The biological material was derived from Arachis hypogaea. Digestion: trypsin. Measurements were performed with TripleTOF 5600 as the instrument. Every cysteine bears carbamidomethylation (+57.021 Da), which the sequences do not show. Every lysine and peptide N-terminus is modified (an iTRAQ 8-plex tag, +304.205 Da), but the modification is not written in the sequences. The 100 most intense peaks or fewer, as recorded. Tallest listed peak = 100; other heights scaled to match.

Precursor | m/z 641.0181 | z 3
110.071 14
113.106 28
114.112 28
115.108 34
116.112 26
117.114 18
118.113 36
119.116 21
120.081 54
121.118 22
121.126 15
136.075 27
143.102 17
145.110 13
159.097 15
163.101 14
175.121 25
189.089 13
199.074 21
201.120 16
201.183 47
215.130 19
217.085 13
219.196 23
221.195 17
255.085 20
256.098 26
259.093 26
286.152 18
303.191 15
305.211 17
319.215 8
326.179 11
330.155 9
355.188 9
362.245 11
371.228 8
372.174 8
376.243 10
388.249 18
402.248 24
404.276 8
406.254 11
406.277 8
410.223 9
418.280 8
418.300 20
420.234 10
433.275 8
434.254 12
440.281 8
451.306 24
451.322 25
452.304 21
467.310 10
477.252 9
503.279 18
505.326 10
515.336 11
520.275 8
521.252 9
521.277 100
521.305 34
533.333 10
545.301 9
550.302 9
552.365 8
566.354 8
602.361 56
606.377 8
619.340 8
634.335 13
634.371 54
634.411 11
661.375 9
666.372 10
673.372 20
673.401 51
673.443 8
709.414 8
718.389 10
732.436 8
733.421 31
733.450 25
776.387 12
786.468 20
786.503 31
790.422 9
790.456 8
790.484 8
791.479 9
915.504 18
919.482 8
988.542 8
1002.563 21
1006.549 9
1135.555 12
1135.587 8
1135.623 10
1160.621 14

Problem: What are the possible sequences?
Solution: TDLVGESEIASLVQR (near certain, 99%)

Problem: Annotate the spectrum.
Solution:
113.11,reporter ion
114.11,reporter ion
115.11,reporter ion
116.11,reporter ion
117.11,reporter ion
118.11,reporter ion
119.12,reporter ion
121.12,reporter ion
175.12,y1
286.15,y2-NH3
371.23,ASLV internal
402.25,y3
406.25,b1
503.28,b2-H2O
515.34,y4
602.36,y5
606.38,a3
634.37,b3
673.40,y6
733.45,b4
786.47,y7
790.46,b5
988.54,b7-H2O
1002.56,y9
1006.55,b7
1135.59,b8

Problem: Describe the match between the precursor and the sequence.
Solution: We calculate m/z 641.0230, so the error is -7.6 ppm.

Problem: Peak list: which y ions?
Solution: y1, y3, y4, y5, y6, y7 and y9.

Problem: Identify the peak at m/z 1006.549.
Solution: m/z 1006.549 is identified as b7, representing the first 7 residues (TDLVGES), charge 1+.